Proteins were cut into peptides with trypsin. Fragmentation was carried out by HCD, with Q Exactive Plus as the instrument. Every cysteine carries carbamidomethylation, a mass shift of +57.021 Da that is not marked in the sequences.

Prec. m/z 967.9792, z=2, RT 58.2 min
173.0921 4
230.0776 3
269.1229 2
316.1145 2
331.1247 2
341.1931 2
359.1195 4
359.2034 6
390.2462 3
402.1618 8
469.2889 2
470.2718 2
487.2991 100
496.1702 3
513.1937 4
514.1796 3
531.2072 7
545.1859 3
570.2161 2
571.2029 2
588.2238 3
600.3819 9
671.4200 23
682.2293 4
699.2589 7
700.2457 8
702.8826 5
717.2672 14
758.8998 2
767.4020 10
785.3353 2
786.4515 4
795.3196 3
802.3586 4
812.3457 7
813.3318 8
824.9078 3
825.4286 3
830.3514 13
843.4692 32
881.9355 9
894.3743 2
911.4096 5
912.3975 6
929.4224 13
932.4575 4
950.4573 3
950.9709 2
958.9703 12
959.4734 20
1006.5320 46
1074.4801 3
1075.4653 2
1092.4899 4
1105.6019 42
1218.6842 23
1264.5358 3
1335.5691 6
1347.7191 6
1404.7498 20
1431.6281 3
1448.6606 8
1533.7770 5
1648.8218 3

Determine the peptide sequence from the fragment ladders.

The precursor at m/z 967.9792 with charge 2+ has a neutral mass of 1933.944 Da.

Stepping through the y ions from the C-terminus, beginning from water plus a proton (19.018):
y? 390.2462: +371.2284 = an unassigned stretch
y? 487.2991: +97.0529 = P
y? 600.3819: +113.0828 = L/I
y? 671.4200: +71.0381 = A
y? 786.4515: +115.0315 = D
y? 843.4692: +57.0177 = G
y? 1006.5320: +163.0628 = Y
y? 1105.6019: +99.0699 = V
y? 1218.6842: +113.0823 = L/I
y? 1347.7191: +129.0349 = E
y? 1404.7498: +57.0307 = G
y? 1533.7770: +129.0272 = E
y? 1648.8218: +115.0448 = D
Last y -> MH+ (whole peptide): 286.13 = an unassigned stretch

The b-ion series, read from the N-terminus, with a start of 1.007 (one proton):
b2 173.0921: +172.0848 = maybe A + T; order not shown
b4 402.1618: +229.0697 = maybe D + N; order not shown
b5 531.2072: +129.0454 = E
b6 588.2238: +57.0166 = G
b7 717.2672: +129.0434 = E
b8 830.3514: +113.0842 = L/I
b9 929.4224: +99.0710 = V
b10 1092.4899: +163.0675 = Y
b12 1264.5358: +172.0459 = maybe D + G; order not shown
b13 1335.5691: +71.0333 = A
b14 1448.6606: +113.0915 = L/I

b 173.0921 plus y 1648.8218 differs from the neutral mass plus two protons by 114.04 = N

Result: <gap 172.0848>NDEGELVYGDALP<gap 371.2284>, incomplete where a mass is shown. Any L could be I.

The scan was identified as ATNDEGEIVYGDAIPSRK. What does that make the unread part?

The gap of 172.0848 is AT, calculated 172.085.
The gap of 371.2284 is SRK, calculated 371.228.
The peptide's calculated mass is 1933.938 Da.

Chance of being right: 0.99
Peak assignments:
ion	m/z
b2	173.09
internal ND	230.08
b3-H2O	269.12
internal EGE	316.11
internal TND	331.12
internal PSR	341.19
internal NDE	359.12
y3	390.25
b4	402.16
y4-H2O	469.29
y4-NH3	470.27
y4	487.30
b5-H2O	513.19
b5-NH3	514.18
b5	531.21
b6-H2O	570.22
b6-NH3	571.20
b6	588.22
y5	600.38
y6	671.42
b7-H2O	699.26
b7-NH3	700.25
y13++	702.88
b7	717.27
y14++	767.40
y7	786.45
a8	802.36
b8-H2O	812.35
b8-NH3	813.33
y15++	824.91
b8	830.35
y8	843.47
y16++	881.94
b9-H2O	911.41
b9-NH3	912.40
b9	929.42
y17++	932.46
p-H2O++	958.97
p-NH3++	959.47
y9	1006.53
b10-H2O	1074.48
b10-NH3	1075.47
b10	1092.49
y10	1105.60
y11	1218.68
b12	1264.54
b13	1335.57
y12	1347.72
y13	1404.75
b14-NH3	1431.63
b14	1448.66
y14	1533.78
y15	1648.82